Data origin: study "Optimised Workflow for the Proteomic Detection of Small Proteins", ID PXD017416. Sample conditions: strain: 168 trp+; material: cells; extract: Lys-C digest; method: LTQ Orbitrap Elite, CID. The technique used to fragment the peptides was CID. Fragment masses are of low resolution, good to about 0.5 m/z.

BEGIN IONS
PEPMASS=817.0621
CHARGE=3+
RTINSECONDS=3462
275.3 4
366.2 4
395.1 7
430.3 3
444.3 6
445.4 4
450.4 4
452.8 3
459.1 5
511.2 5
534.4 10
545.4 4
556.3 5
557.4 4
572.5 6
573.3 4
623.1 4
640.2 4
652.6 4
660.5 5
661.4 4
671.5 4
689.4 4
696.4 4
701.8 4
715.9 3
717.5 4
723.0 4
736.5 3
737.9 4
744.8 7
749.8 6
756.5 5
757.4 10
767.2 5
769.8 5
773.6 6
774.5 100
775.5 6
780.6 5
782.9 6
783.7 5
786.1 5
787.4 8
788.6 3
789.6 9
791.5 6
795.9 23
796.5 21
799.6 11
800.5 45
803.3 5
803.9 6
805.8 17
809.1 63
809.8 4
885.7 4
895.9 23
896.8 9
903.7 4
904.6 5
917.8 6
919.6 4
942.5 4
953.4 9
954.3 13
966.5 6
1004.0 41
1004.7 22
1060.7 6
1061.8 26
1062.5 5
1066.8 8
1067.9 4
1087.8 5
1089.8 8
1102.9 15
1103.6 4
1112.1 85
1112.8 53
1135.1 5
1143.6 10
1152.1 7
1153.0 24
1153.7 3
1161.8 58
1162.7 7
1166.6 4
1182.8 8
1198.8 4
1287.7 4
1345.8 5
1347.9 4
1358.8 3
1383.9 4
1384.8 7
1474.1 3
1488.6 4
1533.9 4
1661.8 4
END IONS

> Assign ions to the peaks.
b4 444.3 | b5 545.4 | y5 572.5 | b6 660.5 | b7 717.5 | b8-H2O 800.5 | y16++ 895.9 | y17++ 953.4 | y18++ 1004.0 | b15 1661.8

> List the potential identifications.
KVTDTDGTVTSYDYDSEGRLVK
Estimated probability: 0.99